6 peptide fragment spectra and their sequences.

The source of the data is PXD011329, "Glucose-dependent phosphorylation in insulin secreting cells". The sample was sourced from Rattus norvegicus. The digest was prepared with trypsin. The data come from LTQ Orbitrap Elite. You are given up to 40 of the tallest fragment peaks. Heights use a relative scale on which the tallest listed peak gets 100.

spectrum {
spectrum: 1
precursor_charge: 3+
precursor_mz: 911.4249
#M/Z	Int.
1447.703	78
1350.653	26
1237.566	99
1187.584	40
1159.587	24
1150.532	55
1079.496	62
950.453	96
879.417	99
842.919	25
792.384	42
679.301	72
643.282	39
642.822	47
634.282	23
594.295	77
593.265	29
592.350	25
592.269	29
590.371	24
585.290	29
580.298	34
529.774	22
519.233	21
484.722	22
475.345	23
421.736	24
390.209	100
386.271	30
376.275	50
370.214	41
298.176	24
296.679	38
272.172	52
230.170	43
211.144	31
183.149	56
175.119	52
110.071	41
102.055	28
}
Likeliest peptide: (tmt)-RHS(ph)FMSTEPLSAEASLSSDSQR
ID confidence: very strong, 99%
Interpreted peaks:
mz,ion
175.119,y1
390.209,y3
592.269,y5
679.301,y6
792.384,y7
879.417,y8
950.453,y9
1079.496,y10
1150.532,y11
1237.566,y12
1350.653,y13
1447.703,y14
386.271,b1
484.722,b5++
643.282,b8++
592.350,b3-H3PO4
296.679,b3-H3PO4++
370.214,b4-H3PO4++
519.233,b6-H2O++
529.774,b7-H3PO4++
1187.584,b8-H3PO4
594.295,b8-H3PO4++
634.282,b8-H2O++
642.822,b9-H3PO4++
842.919,b13-H3PO4++
183.149,internal PL-CO
211.144,internal PL
298.176,internal PLS
102.055,immonium E
110.071,immonium H
230.170,whole tag

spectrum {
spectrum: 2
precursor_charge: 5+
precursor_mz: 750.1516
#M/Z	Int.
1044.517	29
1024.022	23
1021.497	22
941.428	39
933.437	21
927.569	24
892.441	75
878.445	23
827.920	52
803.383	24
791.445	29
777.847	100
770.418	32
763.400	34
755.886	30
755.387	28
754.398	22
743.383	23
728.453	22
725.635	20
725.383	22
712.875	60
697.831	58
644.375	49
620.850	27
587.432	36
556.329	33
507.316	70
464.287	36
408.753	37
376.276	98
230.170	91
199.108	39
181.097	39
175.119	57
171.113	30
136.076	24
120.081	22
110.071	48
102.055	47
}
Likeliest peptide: (tmt)-K(tmt)PENPSES(ph)DTEEPTIC(cam)GSTQDDFHMK(tmt)
ID confidence: strong, 90%
Lower-ranked matches: (tmt)-K(tmt)PENPSESDT(ph)EEPTIC(cam)GSTQDDFHMK(tmt), very weak, 10%
Interpreted peaks, taking the likeliest candidate:
mz,ion
376.276,y1
507.316,y2
644.375,y3
791.445,y4
1021.497,y6
697.831,y10++
777.847,y11++
933.437,y14++
587.432,b1
927.569,b4
464.287,b4++
556.329,b6++
620.850,b7++
941.428,b12++
712.875,b9-H3PO4++
763.400,b10-H3PO4++
803.383,b10-H2O++
827.920,b11-H3PO4++
892.441,b12-H3PO4++
171.113,internal PT-CO
181.097,internal PT-H2O
199.108,internal PT
102.055,immonium E
110.071,immonium H
120.081,immonium F
230.170,whole tag

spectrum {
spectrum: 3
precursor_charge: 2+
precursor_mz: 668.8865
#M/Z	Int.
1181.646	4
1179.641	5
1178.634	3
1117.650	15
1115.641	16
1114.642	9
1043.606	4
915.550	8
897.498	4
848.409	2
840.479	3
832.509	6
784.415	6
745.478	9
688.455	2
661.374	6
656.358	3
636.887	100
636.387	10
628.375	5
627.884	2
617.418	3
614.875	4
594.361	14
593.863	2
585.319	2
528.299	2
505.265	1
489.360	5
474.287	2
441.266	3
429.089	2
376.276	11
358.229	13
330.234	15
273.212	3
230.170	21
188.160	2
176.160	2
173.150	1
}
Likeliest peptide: (tmt)-QM(ox)SGAQIK(tmt)
ID confidence: very strong, 99%
Interpreted peaks:
mz,ion
376.276,y1
489.360,y2
617.418,y3
688.455,y4
745.478,y5
832.509,y6
358.229,b1
505.265,b2
848.409,b6
915.550,y7-CH4SO
441.266,b2-CH4SO
528.299,b3-CH4SO
585.319,b4-CH4SO
656.358,b5-CH4SO
784.415,b6-CH4SO
897.498,b7-CH4SO
330.234,a1
636.887,parent-CH4SO++
230.170,whole tag

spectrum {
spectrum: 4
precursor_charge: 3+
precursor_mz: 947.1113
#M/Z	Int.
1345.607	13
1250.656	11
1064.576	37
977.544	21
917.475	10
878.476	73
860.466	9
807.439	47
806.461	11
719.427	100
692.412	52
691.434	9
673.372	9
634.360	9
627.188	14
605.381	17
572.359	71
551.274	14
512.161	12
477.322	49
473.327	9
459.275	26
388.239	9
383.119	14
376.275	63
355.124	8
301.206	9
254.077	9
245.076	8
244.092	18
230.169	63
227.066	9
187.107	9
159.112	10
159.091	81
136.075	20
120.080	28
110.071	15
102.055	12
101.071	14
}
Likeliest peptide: (tmt)-ASALFSS(ph)DEEDQWSVADSQTK(tmt)
ID confidence: strong, 95%
Interpreted peaks:
mz,ion
376.275,y1
477.322,y2
605.381,y3
692.412,y4
807.439,y5
878.476,y6
977.544,y7
1064.576,y8
1250.656,y9
301.206,b1
388.239,b2
459.275,b3
572.359,b4
719.427,b5
806.461,b6
860.466,y6-H2O
691.434,a5
159.112,internal SV-CO
187.107,internal SV
227.066,internal DE-H2O
244.092,internal DQ
245.076,internal DE
101.071,immonium Q
102.055,immonium E
120.080,immonium F
159.091,immonium W
230.169,whole tag

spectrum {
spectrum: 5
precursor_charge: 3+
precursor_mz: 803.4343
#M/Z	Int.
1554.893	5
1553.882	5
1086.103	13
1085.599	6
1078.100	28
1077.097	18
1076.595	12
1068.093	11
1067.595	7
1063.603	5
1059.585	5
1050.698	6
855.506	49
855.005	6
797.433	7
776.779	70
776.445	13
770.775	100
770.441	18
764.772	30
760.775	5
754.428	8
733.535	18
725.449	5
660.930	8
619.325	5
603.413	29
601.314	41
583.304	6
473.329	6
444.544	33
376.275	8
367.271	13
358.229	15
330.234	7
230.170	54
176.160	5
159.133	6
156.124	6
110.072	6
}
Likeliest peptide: (tmt)-QSSS(ph)PYEDK(tmt)DK(tmt)K(tmt)
ID confidence: strong, 85%
Lower-ranked matches: (tmt)-QS(ph)SSPYEDK(tmt)DK(tmt)K(tmt), very weak, 5%
Interpreted peaks, taking the likeliest candidate:
mz,ion
376.275,y1
733.535,y2
367.271,y2++
603.413,y4++
660.930,y5++
725.449,y6++
855.506,y8++
358.229,b1
601.314,b4-H3PO4
330.234,a1
770.775,parent-H3PO4+++
797.433,parent-H2O+++
230.170,whole tag

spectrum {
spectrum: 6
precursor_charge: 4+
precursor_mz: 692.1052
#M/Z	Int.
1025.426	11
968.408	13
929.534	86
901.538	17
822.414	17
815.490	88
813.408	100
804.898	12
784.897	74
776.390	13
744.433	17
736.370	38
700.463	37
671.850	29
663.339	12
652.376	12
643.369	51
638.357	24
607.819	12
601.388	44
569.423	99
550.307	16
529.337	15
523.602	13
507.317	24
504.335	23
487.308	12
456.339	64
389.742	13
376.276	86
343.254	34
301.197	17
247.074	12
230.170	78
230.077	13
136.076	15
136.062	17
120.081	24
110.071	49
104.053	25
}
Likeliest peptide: (tmt)-LIIMDNLGPEQDRDTGS(ph)PQK(tmt)
ID confidence: strong, 90%
Lower-ranked matches: (tmt)-LIIMDNLGPEQDRDT(ph)GSPQK(tmt), very weak, 10%
Interpreted peaks, taking the likeliest candidate:
mz,ion
376.276,y1
504.335,y2
601.388,y3
301.197,y3++
343.254,b1
456.339,b2
569.423,b3
700.463,b4
815.490,b5
929.534,b6
487.308,y2-NH3
550.307,y8-H3PO4++
607.819,y9-H3PO4++
671.850,y10-H3PO4++
736.370,y11-H3PO4++
784.897,y12-H3PO4++
813.408,y13-H3PO4++
901.538,a6
230.077,internal DN
247.074,internal MD
104.053,immonium M
230.170,whole tag